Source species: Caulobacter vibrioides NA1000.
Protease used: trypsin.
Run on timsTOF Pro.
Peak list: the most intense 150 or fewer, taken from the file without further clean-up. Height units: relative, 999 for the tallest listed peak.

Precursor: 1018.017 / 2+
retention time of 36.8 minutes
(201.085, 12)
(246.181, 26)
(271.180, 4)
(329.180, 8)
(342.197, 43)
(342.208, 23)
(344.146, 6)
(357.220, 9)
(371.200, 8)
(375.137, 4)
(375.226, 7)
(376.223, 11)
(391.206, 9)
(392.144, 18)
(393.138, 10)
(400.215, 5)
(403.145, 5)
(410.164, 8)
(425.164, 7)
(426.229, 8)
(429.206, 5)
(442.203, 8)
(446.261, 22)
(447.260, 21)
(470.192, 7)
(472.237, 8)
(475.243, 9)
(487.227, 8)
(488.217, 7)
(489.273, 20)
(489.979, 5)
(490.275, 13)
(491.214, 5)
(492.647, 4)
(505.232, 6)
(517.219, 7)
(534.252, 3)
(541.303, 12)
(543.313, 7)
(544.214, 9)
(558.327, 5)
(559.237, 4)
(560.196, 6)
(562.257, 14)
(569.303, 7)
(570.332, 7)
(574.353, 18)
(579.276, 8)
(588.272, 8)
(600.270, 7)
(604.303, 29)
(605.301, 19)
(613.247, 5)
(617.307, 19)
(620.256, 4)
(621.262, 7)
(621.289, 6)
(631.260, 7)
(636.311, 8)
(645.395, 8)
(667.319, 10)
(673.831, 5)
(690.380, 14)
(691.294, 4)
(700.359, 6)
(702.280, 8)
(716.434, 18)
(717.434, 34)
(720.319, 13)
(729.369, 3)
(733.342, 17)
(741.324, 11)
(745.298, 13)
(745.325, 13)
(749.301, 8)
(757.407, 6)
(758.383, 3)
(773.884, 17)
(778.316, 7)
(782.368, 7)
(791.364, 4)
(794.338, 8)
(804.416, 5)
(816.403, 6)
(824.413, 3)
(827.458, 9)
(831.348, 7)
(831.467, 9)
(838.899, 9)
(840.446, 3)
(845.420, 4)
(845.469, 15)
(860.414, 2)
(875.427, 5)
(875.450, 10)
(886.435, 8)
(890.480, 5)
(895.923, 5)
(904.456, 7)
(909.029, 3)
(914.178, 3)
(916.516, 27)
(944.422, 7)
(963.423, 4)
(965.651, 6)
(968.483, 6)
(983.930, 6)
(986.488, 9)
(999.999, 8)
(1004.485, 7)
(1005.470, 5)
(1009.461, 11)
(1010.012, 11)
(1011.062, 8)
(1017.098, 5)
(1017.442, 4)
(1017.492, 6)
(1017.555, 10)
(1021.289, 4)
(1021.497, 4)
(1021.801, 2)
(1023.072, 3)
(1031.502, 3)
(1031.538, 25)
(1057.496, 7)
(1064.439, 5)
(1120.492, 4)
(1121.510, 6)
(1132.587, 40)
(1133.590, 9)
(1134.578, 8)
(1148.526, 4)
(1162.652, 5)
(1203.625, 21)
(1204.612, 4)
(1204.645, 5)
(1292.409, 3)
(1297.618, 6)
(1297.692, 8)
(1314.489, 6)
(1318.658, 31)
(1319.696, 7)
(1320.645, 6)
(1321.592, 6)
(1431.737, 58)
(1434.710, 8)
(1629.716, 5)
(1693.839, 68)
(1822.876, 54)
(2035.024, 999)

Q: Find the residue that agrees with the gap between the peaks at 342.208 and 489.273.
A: Difference 147.065, in line with phenylalanine (F) (residue mass 147.068).

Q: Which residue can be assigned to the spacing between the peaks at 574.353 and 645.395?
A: Observed 71.042, residue mass 71.037, matched to alanine (A).

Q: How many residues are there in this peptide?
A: The peptide has 19 residues.

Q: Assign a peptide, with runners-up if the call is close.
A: VIEFDLDATDAEAAKAEVK
Confidence: 0.99

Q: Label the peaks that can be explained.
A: 246.181 y2, 342.208 b3, 344.146 int. DLD, 357.220 y3-H2O, 375.226 y3, 392.144 int. EFD, 403.145 int. DATD, 446.261 y4, 489.273 b4, 490.275 b4 isotope, 491.214 int. FDLD, 505.232 int. IEFD, 574.353 y5, 604.303 b5, 645.395 y6, 716.434 y7, 773.884 y15(2+), 827.458 y8-H2O, 838.899 y16-NH3(2+), 845.469 y8, 886.435 b17-H2O(2+), 916.516 y9, 968.483 y18(2+), 986.488 b9-H2O, 1004.485 b9, 1031.538 y10, 1132.587 y11, 1133.590 y11 isotope, 1203.625 y12, 1318.658 y13, 1431.737 y14, 1693.839 y16, 1822.876 y17, 2035.024 prec

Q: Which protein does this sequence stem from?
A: Phosphoribosylformylglycinamidine synthase subunit PurS (purS, A0A0H3CCH0), residues 41 to 59.

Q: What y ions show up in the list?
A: y2, y3, y4, y5, y6, y7, y8, y9, y10, y11, y12, y13, y14, y15, y16, y17 and y18.

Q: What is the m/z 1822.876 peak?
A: What appears at m/z 1822.876 is y17, namely the last 17 residues (EFDLDATDAEAAKAEVK), charge 1+.

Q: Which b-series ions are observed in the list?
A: b3, b4, b5 and b9.